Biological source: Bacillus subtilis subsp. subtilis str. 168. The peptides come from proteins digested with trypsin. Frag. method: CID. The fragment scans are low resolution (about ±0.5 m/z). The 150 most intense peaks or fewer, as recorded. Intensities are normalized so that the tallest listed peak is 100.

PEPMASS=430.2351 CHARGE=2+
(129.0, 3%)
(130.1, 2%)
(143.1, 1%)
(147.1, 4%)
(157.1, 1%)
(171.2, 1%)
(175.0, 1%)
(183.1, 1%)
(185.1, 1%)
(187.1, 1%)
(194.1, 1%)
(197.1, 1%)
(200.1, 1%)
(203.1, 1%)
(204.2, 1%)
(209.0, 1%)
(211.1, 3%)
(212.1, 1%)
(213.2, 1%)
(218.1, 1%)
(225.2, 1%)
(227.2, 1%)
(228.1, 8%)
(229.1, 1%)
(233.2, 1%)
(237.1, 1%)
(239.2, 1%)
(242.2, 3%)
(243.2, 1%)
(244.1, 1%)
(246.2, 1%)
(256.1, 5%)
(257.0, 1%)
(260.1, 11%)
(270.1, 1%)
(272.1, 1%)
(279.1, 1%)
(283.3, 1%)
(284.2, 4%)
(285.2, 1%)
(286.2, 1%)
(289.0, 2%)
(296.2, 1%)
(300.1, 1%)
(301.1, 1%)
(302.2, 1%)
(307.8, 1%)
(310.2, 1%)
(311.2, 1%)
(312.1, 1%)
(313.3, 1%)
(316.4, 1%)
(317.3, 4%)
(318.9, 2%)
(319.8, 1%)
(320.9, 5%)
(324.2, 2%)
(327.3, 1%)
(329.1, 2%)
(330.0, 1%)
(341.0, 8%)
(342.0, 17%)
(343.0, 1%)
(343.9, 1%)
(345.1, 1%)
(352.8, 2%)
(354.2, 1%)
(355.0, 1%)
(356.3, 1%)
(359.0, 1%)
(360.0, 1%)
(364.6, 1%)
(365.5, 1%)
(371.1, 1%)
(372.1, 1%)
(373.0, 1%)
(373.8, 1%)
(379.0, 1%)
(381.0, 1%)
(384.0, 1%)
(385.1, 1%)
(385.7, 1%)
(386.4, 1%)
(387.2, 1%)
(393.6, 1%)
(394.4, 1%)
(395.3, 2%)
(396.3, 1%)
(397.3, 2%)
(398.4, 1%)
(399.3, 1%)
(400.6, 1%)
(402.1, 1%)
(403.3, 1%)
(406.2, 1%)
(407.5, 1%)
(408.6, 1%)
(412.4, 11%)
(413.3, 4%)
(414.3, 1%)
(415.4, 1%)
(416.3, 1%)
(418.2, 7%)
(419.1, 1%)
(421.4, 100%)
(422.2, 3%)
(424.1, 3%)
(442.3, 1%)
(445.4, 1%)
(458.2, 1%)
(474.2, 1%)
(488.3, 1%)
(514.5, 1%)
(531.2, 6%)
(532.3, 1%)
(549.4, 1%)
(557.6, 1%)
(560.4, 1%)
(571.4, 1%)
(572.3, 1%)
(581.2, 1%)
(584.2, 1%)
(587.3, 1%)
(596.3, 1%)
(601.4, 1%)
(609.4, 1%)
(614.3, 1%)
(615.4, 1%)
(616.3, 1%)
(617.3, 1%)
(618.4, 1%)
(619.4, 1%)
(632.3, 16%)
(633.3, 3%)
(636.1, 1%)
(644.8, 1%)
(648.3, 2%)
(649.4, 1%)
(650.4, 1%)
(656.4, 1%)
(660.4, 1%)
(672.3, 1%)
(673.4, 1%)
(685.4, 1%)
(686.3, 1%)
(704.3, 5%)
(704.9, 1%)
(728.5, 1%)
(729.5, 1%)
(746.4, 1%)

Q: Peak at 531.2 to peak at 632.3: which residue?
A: The gap amounts to 101.1; the matching residue is threonine (T) at residue mass 101.0.

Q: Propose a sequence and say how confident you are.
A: LNTIENR, 99%

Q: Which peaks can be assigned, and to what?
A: {"418.2": "y3", "531.2": "y4", "632.3": "y5", "228.1": "b2", "329.1": "b3", "211.1": "b2-17", "421.4": "prec-18(2+)", "419.1": "y3+i", "532.3": "y4+i", "633.3": "y5+i"}

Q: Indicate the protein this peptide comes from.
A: Flagellar hook-associated protein 2 (fliD, P39738), residues 464 to 470.

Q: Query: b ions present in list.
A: b2 and b3.